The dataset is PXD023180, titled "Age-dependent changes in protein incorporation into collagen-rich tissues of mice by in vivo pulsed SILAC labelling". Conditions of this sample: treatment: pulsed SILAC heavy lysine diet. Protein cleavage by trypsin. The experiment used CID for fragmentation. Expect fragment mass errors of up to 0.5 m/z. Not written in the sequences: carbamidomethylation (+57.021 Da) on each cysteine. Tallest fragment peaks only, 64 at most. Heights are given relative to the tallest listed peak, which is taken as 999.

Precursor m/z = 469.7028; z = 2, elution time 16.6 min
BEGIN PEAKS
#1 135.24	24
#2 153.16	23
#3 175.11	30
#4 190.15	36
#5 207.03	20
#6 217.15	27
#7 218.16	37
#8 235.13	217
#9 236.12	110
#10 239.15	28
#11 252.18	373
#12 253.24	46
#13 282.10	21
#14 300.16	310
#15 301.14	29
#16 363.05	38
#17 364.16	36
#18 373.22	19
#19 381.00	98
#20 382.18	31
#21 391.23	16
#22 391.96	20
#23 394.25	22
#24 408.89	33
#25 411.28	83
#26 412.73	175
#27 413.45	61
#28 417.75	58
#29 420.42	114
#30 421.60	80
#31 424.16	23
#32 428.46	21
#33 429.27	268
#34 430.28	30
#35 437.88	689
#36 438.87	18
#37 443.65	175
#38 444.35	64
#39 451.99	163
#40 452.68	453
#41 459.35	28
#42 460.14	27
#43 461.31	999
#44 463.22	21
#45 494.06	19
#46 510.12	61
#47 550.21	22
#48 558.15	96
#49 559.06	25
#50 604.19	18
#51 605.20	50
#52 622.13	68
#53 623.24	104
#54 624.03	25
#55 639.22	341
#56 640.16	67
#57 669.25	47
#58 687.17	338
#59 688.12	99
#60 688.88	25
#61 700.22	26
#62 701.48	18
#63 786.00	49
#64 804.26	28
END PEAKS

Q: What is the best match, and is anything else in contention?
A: NHEEEM[Oxidation]K[Label:13C(6)] [high]

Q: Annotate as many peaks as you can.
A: 252.18 b2; 639.22 b5; 687.17 y5; 300.16 y2; 429.27 y3; 235.13 b2-NH3; 412.73 y6++; 688.12 y5 13C; 381.00 b3; 558.15 y4; 411.28 y3-H2O; 622.13 b5-NH3; 640.16 b5 13C; 510.12 b4; 669.25 y5-H2O; 363.05 b3-H2O; 382.18 b3 13C; 430.28 y3 13C; 559.06 y4 13C; 153.16 y1; 282.10 y2-H2O

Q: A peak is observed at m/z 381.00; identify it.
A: The peak at m/z 381.00 comes from b3, that is, the first 3 residues (NHE), charge 1+.